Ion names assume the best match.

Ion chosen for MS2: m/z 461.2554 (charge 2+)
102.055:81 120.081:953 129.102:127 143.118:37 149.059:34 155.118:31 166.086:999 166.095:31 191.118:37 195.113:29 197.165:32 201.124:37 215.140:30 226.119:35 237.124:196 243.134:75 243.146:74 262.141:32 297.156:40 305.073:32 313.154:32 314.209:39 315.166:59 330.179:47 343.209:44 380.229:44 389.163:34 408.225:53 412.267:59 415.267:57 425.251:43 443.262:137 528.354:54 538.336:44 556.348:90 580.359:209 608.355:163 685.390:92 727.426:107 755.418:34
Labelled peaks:
166.086 → y1
237.124 → y2
243.146 → b2
330.179 → b3
443.262 → b4
556.348 → b5
685.390 → b6
226.119 → b2-NH3
313.154 → b3-NH3
425.251 → b4-H2O
538.336 → b5-H2O
415.267 → a4
528.354 → a5
201.124 → internal SI
215.140 → internal LE-CO
243.134 → internal LE
297.156 → internal NSI-H2O
314.209 → internal SIL
315.166 → internal NSI
102.055 → E immonium
120.081 → F immonium
Shortlist:
1. KNSILEAF - uncertain, 60%
2. KNSLLEAF - outside chance, 35%
The I/L forms fit the peaks equally well.
Neutral mass: 920.496 Da

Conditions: Organism(s): Caenorhabditis elegans. Sample conditions: strain: syp-4::ha(ie29); gfp::cosa-1(meIs8); genotype: HA-tagged SYP-4, GFP-tagged COSA-1; material: meiotic nuclei from germline; time: young adult (48 hours after L1); medium: peptone-enriched nematode growth medium with E. coli OP50; treatment: bait: anti-HA antibody (SYP-4::HA); extract: anti-HA immunoprecipitation, in-gel digestion. Proteins were subjected to digestion with chymotrypsin.